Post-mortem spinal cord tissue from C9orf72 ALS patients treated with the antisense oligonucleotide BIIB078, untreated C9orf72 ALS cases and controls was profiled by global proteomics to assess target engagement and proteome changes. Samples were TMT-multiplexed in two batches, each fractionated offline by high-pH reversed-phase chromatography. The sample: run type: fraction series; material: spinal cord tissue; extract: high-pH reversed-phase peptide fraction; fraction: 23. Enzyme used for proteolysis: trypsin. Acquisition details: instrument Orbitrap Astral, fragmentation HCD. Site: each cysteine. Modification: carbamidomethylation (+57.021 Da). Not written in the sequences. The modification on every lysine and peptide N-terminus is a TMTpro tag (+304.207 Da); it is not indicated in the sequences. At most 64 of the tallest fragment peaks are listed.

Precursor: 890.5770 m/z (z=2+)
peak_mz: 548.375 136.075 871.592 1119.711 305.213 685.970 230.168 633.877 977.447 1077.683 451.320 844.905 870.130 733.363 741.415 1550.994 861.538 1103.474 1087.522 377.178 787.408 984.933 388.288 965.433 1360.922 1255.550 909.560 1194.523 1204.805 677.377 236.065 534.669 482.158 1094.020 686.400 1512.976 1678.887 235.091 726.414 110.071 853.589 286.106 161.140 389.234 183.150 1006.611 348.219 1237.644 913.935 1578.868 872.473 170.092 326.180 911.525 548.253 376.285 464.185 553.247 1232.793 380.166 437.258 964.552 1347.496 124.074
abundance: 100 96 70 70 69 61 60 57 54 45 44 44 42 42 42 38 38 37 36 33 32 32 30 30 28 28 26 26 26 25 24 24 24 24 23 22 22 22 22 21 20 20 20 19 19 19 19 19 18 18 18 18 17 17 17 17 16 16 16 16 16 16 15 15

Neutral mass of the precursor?
It is 1779.139 Da, since (m/z − 1.00728) × 2 gives that value.

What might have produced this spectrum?
DGKPLLPK
Conf.: 99%
Lower-ranked matches: none

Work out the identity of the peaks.
548.375 = y2, 871.592 = y5, 1119.711 = b5, 305.213 = intact tag, 451.320 = y1, 1360.922 = y7, 909.560 = b3, 1006.611 = b4, 1232.793 = b6

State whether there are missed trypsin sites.
The peptide contains none.

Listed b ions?
b3, b4, b5 and b6.